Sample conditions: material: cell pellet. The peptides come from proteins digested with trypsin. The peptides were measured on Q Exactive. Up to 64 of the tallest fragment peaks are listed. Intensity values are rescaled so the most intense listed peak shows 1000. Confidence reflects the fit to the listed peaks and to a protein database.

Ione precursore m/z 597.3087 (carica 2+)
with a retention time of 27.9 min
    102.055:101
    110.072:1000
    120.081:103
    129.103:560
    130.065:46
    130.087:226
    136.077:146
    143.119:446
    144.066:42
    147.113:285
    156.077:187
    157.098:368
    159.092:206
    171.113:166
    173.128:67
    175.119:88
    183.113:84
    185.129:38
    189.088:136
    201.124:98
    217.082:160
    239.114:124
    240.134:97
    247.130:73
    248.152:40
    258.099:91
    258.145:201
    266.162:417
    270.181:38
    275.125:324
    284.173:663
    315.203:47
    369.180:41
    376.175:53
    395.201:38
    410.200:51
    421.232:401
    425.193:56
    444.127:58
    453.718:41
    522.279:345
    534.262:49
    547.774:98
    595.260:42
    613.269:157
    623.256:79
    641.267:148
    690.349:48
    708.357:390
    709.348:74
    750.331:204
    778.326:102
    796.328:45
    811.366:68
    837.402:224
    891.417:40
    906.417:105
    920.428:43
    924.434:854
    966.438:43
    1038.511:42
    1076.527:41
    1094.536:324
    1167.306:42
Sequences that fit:
- VGLSEWTHHK	0.98
Monoisotopic mass: 1192.5989 Da; From protein: ABC transporter domain-containing protein (HMPREF9195_02079, A0AA87NKK6); Position in protein: 152-161; Measured neutral mass: 1192.603 Da; Stretches of unproven order: none
Peak labels: 147.113 y1, 284.173 y2, 421.232 y3, 522.279 y4, 708.357 y5, 837.402 y6, 924.434 y7, 1094.536 y9, 547.774 y9++, 157.098 b2, 270.181 b3, 130.087 y1-NH3, 266.162 y2-H2O, 690.349 y5-H2O, 410.200 y6-H2O++, 906.417 y7-H2O, 453.718 y7-H2O++, 1076.527 y9-H2O, 129.103 a2, 143.119 int GL-CO, 171.113 int GL, 173.128 int LS-CO, 183.113 int LS-H2O, 189.088 int SE-CO, 201.124 int LS, 217.082 int SE, 239.114 int TH, 240.134 int GLS-H2O, 247.130 int HH-CO, 258.145 int GLS, 275.125 int HH, 376.175 int THH, 425.193 int WTH, 102.055 imm E, 110.072 imm H, 159.092 imm W